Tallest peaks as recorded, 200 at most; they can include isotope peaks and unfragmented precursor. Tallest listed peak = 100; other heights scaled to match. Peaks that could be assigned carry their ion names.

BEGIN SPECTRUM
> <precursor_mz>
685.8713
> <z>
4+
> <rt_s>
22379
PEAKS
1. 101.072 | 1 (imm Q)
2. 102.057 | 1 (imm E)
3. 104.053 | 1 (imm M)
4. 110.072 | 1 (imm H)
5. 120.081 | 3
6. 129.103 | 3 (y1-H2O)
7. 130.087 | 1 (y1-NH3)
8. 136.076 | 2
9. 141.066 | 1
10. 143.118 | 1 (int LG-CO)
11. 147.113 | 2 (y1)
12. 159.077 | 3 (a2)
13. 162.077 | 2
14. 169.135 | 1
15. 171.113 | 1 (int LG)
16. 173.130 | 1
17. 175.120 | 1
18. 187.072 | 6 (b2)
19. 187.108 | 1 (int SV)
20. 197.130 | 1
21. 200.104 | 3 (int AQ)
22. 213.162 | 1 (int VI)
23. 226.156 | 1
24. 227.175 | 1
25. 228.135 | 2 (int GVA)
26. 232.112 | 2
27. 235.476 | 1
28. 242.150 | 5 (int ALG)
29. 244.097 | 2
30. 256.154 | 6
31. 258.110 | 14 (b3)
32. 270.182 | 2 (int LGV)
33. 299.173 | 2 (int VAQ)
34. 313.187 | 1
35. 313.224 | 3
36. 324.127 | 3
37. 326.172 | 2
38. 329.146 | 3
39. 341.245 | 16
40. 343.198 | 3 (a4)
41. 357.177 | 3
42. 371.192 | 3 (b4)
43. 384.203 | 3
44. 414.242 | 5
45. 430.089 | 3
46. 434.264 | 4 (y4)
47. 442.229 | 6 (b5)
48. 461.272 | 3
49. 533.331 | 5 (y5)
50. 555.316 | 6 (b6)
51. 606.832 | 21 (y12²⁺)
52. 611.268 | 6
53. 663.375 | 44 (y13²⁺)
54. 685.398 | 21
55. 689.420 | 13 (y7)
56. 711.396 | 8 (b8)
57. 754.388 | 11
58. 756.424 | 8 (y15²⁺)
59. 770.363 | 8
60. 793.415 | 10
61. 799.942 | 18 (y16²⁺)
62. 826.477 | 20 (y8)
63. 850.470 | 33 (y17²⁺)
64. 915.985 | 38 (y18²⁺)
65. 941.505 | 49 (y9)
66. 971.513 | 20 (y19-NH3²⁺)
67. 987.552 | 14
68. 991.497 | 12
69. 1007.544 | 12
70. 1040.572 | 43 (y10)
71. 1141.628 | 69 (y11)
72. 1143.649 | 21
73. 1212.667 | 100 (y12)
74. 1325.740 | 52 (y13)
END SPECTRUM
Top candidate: GEAIALGVAQMTSSVIATVDHGVVSTVK (0.99)
Mods: none; Chemical formula: C118H202N32O40S; Mass error: +3.1 ppm; Intensity explained: 77%; Bonds covered: 20 of 27; Protein: Centromere/microtubule binding protein,putative (BN1205_031650, B9PZG9); Species: Toxoplasma gondii; Measured neutral mass: 2739.456 Da; Residues whose order the peaks leave open: G1-E2, G7-V8, A9-Q10, S14-V15, G22-V23, S25-V27

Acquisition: The study's record names Homo sapiens and Toxoplasma gondii RH. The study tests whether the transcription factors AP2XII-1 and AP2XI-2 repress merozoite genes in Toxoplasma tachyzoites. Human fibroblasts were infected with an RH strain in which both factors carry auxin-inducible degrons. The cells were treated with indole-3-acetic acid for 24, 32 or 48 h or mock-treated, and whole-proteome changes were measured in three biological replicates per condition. Sample details: strain: RH AP2XII-1 mAID / AP2XI-2 mAID; material: infected human foreskin fibroblast cells; genotype: AP2XII-1 and AP2XI-2 conditional double knockdown (auxin-inducible degron); treatment: indole-3-acetic acid (AP2 depletion); time: 48 h; medium: DMEM with 10% fetal bovine serum. The protease here was trypsin. The mass spectrometer was Q Exactive HF.